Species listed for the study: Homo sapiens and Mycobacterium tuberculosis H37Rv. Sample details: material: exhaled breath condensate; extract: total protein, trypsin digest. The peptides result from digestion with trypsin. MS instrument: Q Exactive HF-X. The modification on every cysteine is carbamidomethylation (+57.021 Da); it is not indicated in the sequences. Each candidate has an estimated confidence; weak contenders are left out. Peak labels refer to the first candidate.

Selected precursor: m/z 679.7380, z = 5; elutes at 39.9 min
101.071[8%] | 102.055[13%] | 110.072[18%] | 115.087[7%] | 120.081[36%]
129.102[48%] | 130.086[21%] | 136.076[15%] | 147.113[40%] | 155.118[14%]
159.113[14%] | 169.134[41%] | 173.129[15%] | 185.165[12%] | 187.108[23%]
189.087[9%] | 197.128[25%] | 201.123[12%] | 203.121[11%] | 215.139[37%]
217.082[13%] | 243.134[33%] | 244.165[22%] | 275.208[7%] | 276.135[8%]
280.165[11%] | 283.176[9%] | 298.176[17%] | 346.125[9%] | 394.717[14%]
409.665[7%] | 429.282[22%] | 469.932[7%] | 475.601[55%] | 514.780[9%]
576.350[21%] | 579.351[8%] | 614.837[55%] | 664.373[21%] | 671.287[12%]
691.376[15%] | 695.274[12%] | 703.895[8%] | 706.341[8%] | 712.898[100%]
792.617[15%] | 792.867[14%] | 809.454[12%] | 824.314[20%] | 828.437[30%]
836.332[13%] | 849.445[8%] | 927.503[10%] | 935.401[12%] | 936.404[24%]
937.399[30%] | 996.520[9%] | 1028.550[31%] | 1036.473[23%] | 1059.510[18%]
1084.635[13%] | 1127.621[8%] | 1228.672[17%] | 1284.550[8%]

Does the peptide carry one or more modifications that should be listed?
Yes. What should be reported: oxidation on M7.

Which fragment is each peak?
{"712.898": "y13++", "475.601": "y13+++", "614.837": "y11++", "129.102": "y1-H2O+", "169.134": "int. VP-CO", "147.113": "y1+", "215.139": "a2+", "120.081": "Imm-F", "243.134": "b2+", "1028.550": "y9+", "828.437": "y7+", "197.128": "int. VP", "936.404": "b17++", "429.282": "y4+", "664.373": "y12++", "576.350": "y5+", "130.086": "y1-NH3+", "110.072": "Imm-H", "1228.672": "y11+", "298.176": "int. PVT", "173.129": "int. VT-CO", "691.376": "y6+", "217.082": "int. ES", "836.332": "b7+", "102.055": "Imm-E", "201.123": "int. VT", "671.287": "b6-H2O+", "935.401": "b8+", "280.165": "y5-NH3++", "927.503": "y8+", "283.176": "int. PGK", "346.125": "int. ESE", "189.087": "int. ES-CO", "514.780": "y9++", "996.520": "y19-H2O++", "1127.621": "y10+", "703.895": "y13-H2O++", "101.071": "Imm-Q", "275.208": "y2+"}

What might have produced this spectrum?
- LESEETM[Oxidation]VLEAHDAQGDVPVTVTVHDFPGKK (very high, 99%)

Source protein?
Complement C3 (C3, P01024, Homo sapiens), residues 36 to 66.

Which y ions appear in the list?
y1, y2, y4, y5, y6, y7, y8, y9, y10, y11, y12 and y13.